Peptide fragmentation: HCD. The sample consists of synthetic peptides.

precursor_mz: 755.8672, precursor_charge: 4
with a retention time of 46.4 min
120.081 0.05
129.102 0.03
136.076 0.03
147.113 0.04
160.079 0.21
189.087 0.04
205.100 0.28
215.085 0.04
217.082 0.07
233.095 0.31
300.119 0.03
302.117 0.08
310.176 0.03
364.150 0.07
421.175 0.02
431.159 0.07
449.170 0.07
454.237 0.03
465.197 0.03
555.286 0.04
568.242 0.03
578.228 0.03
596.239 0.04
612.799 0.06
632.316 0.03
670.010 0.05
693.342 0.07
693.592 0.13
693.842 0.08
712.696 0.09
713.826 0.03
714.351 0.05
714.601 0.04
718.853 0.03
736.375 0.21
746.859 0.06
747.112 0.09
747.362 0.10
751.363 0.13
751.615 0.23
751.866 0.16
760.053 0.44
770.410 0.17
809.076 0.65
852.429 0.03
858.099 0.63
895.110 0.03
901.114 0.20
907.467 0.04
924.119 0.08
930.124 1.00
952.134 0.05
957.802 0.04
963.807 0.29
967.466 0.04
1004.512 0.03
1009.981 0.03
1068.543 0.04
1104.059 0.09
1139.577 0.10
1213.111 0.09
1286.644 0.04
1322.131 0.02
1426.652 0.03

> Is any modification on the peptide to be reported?
No, none to report.

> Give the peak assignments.
147.113: y1 | 310.176: y2 | 770.410: y6 | 907.467: y7 | 454.237: y7^2 | 555.286: y9^2 | 612.799: y10^2 | 1426.652: y12 | 713.826: y12^2 | 632.316: y16^3 | 1004.512: y17^2 | 670.010: y17^3 | 1068.543: y18^2 | 712.696: y18^3 | 1104.059: y19^2 | 736.375: y19^3 | 1139.577: y20^2 | 760.053: y20^3 | 1213.111: y21^2 | 809.076: y21^3 | 1286.644: y22^2 | 858.099: y22^3 | 901.114: y23^3 | 930.124: y24^3 | 963.807: y25^3 | 233.095: b2 | 449.170: b4 | 596.239: b5 | 129.102: y1-H2O | 215.085: b2-H2O | 302.117: b3-H2O | 431.159: b4-H2O | 578.228: b5-H2O | 205.100: a2 | 421.175: a4 | 568.242: a5 | 751.363: parent-H2O^4 | 751.615: parent-NH3^4 | 189.087: int. TS | 217.082: int. SE | 364.150: int. SEF | 465.197: int. TSEF | 120.081: Imm-F | 136.076: Imm-Y | 751.866: parent-NH3^4 isotope

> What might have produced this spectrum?
MTSEFFAAQLRAQISDDTTHPISYYK
Match probability: 99%
Competing matches: none